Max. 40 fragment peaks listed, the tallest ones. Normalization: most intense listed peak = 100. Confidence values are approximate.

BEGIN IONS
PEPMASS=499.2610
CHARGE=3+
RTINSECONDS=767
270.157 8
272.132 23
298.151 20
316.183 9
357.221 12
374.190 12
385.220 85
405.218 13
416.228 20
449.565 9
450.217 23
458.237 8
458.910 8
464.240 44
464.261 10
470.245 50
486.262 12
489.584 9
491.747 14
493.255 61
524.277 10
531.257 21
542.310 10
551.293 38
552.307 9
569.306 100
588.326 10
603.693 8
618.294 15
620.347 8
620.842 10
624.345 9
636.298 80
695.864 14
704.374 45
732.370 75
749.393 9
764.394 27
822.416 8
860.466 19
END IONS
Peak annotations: y4 (450.22), y5 (636.30), y6 (764.39), y7^2 (464.24), b2 (272.13), b3 (385.22), b5 (569.31), b6 (732.37), b7 (860.47), b11^2 (695.86), y5-H2O (618.29), y6-NH3^2 (374.19), b4-H2O (464.26), b5-H2O (551.29), a3 (357.22), a6 (704.37), precursor-H2O^3 (493.26), internal WKT (416.23), internal WKTD (531.26)
Ranked matches:
* RDIPSYKWKTDS	90%
Modifications: none
Precursor error: +9.7 ppm
Share of listed intensity explained: 74%
Bonds covered: 7 of 11
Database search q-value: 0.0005
Precursor neutral mass: 1494.761 Da
Order not fixed by the main ion series: R1-D2, P4-S5, K9-D11

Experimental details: Taxon: Mus musculus. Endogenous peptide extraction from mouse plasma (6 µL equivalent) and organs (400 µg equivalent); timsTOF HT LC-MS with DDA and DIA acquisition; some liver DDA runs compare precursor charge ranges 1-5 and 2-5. Sample details: material: pancreas; extract: endogenous peptide extract. Protease treatment was omitted before the peptides were measured. Spectra from timsTOF HT.